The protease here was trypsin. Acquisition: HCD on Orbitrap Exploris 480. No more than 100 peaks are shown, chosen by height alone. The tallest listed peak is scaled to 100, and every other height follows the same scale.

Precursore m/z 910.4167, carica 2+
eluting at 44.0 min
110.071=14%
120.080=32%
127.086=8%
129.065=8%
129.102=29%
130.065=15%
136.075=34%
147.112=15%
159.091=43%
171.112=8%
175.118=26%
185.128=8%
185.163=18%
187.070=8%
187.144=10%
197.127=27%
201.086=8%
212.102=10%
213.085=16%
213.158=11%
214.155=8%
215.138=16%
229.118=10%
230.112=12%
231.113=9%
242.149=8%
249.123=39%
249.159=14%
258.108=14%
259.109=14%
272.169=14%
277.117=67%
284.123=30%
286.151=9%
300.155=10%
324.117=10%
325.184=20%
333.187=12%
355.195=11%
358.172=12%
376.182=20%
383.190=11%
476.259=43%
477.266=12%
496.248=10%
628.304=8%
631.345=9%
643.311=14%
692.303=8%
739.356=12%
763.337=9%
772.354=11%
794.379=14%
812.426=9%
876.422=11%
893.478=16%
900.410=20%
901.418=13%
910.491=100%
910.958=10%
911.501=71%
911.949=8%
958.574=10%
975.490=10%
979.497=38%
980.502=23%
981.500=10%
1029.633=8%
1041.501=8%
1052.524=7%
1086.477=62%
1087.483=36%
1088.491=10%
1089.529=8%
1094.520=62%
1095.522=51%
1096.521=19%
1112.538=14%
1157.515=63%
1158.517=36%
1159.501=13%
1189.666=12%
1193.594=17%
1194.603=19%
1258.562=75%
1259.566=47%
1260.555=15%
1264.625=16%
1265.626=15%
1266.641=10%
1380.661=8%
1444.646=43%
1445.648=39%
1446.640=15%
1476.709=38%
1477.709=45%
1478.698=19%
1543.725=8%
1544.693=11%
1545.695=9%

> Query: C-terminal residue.
Arginine, symbol R.

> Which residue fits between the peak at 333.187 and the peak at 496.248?
The interval measures 163.061 and matches tyrosine (Y), residue mass 163.063.

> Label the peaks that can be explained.
ion	m/z
Imm-F	120.080
Imm-Y	136.075
Imm-W	159.091
y1	175.118
TAG-H2O internal	212.102
TAG internal	230.112
a2	249.123
AGE internal	258.108
b2-H2O	259.109
b2	277.117
y3	333.187
b3-H2O	358.172
b3	376.182
y4	496.248
y5	643.311
y6	772.354
y7	900.410
y7 13C	901.418
y9	1086.477
y9 13C	1087.483
y9 13C2	1088.491
y10	1157.515
y10 13C	1158.517
b10-H2O	1159.501
y11	1258.562
y11 13C	1259.566
y12	1444.646
y12 13C	1445.648
y12 13C2	1446.640
y13	1543.725

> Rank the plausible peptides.
EFVWTAGEQEFYASR
Confidence: 0.99

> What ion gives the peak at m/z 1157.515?
That's y10 at m/z 1157.515, in other words the last 10 residues (AGEQEFYASR), charge 1+.

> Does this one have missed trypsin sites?
Count: 0.

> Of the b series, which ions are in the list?
b2 and b3.